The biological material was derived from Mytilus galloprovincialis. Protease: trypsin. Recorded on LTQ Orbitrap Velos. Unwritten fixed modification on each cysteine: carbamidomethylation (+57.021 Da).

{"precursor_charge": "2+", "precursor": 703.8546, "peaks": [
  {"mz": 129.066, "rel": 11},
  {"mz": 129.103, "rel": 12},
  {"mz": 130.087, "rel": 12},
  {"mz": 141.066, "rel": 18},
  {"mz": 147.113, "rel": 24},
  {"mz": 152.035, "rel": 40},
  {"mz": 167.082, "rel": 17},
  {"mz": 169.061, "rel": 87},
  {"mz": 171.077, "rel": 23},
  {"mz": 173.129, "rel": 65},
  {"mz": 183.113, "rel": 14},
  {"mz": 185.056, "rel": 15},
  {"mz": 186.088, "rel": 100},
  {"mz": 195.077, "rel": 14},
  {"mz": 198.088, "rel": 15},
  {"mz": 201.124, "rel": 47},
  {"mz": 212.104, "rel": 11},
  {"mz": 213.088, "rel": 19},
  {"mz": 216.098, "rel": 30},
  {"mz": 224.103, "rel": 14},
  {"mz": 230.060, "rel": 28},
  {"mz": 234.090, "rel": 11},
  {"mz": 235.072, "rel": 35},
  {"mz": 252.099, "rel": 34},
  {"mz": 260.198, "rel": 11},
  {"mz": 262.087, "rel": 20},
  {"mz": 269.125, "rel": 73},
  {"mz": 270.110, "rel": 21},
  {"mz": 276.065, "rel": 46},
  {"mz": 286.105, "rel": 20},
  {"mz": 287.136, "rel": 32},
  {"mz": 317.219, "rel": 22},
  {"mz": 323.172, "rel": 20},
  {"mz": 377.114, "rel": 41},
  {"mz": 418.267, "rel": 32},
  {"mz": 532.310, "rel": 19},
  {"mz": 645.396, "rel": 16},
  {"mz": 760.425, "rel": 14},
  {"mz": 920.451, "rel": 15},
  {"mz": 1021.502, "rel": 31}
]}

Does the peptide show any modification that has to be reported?
No modification to report.

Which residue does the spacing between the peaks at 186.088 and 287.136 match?
gap=101.048; residue=threonine (T); residue mass=101.048

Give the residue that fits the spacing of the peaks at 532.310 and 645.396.
The step is 113.086; leucine or isoleucine (L/I) has residue mass 113.084 and matches it.

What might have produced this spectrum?
GQTVTCDLNTGLK [0.99]

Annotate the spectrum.
y1 at 147.113, y2 at 260.198, y3 at 317.219, y4 at 418.267, y5 at 532.310, y6 at 645.396, y7 at 760.425, y8 at 920.451, y9 at 1021.502, b2 at 186.088, b3 at 287.136, y1-18 at 129.103, y1-17 at 130.087, b2-17 at 169.061, b3-18 at 269.125, b3-17 at 270.110, internal TV-28 at 173.129, internal TV-18 at 183.113, internal NT-18 at 198.088, internal TV at 201.124, internal NT at 216.098, internal TC-28 at 234.090, internal TC at 262.087, internal CD at 276.065, internal TCD at 377.114

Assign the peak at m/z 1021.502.
At m/z 1021.502: y9, corresponding to the last 9 residues (TCDLNTGLK), charge 1+.

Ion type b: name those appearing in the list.
b2 and b3.

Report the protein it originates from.
F5/8 type C domain-containing protein (MGAL_10B001669, A0A8B6BIE3), residues 1755 to 1767.

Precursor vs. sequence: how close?
The theoretical m/z is 703.8508, which gives an error of +5.3 ppm.